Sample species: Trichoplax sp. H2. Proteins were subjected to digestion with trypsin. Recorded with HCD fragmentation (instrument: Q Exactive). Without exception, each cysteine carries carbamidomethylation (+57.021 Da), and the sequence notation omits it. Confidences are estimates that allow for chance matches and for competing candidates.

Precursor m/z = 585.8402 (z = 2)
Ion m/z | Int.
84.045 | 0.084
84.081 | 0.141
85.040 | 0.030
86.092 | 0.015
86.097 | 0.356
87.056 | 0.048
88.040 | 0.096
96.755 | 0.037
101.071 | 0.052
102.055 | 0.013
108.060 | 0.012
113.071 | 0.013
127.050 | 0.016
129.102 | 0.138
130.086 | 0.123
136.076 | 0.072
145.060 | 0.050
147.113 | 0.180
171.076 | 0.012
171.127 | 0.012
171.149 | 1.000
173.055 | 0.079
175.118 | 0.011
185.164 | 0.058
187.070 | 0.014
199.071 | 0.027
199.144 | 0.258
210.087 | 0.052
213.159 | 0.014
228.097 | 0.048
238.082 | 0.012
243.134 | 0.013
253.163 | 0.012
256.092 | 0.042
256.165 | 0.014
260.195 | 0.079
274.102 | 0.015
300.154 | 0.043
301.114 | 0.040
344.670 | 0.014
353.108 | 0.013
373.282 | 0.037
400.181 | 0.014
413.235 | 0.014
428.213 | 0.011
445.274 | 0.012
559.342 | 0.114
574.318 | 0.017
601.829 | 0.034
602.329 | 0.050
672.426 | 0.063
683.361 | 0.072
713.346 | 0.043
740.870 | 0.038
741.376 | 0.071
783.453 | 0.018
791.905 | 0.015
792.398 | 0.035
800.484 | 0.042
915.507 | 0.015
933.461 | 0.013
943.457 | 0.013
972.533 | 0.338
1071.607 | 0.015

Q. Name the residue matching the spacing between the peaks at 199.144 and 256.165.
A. They sit 57.021 apart, and that matches glycine (G) (residue mass 57.021).

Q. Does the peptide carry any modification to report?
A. The answer is no.

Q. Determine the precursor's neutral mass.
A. By the relation M = (m/z − 1.00728) × 2, M is 1169.666 Da.

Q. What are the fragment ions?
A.
y_1	147.113
y_2	260.195
y_3	373.282
y_5	559.342
y_6	672.426
y_7	800.484
y_8	915.507
y_9	972.533
y_10	1071.607
b_2	199.144
b_3	256.165
y_1-H2O	129.102
y_1-NH3	130.086
y_7-NH3	783.453
a_2	171.149
int GE	187.070
int EL	243.134
int IGE	300.154
int GDQ	301.114
int VGDQ	400.181
int IGEL	413.235
int QIGE	428.213
immonium E-H2O	84.045
immonium K-NH3	84.081
immonium L/I	86.097
immonium D	88.040
immonium Q	101.071
immonium E	102.055

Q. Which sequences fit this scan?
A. {"VVGDQIGELIK": 0.99}
Likely co-fragmented peptide: DGTDYIRPFDEANIK (3+, m/z 585.28): b_2 173.055, b_3 274.102, y_4 445.274, y_5 574.318, y_8 933.461